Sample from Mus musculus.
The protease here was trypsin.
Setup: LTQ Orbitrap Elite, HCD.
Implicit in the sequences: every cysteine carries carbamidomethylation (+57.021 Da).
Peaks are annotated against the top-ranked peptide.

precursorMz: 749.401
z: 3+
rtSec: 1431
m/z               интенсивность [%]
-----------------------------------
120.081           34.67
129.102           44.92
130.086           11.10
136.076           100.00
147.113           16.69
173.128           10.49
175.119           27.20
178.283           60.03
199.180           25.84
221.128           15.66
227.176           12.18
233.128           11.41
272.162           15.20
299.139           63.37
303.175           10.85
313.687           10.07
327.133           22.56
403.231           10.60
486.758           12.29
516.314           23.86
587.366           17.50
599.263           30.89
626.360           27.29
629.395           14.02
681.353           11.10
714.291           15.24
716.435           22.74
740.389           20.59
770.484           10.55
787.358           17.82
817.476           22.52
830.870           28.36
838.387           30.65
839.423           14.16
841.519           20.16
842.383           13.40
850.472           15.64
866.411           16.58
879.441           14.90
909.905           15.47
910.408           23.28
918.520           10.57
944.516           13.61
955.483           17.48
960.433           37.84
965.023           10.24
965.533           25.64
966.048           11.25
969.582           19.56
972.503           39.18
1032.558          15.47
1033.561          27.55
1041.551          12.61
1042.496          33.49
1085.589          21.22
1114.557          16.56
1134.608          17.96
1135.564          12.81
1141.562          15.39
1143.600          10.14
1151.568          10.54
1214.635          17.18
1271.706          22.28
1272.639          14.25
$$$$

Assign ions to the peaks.
y(1) (147.113), y(3) (403.231), y(4) (516.314), y(5) (629.395), y(6) (716.435), y(7) (817.476), y(8) (918.520), y(9) (1032.558), y(17) 2+ (965.023), b(5) (587.366), b(9) (972.503), b(9) 2+ (486.758), b(10) (1085.589), b(11) (1214.635), y(1)-H2O (129.102), y(1)-NH3 (130.086), y(10)-H2O (1143.600), b(9)-NH3 (955.483), b(19)-H2O 2+ (1041.551), a(9) (944.516), imm F (120.081)

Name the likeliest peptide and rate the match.
FGIIRPGCALENTTSILQQK - 99%
Another precursor seems to contribute: YYTSASGDEMVSLKDYCTR [z=3] - y(1) (175.119), b(2) (327.133), y(4) (599.263), y(5) (714.291), y(6) (842.383), y(8) (1042.496), y(9) (1141.562)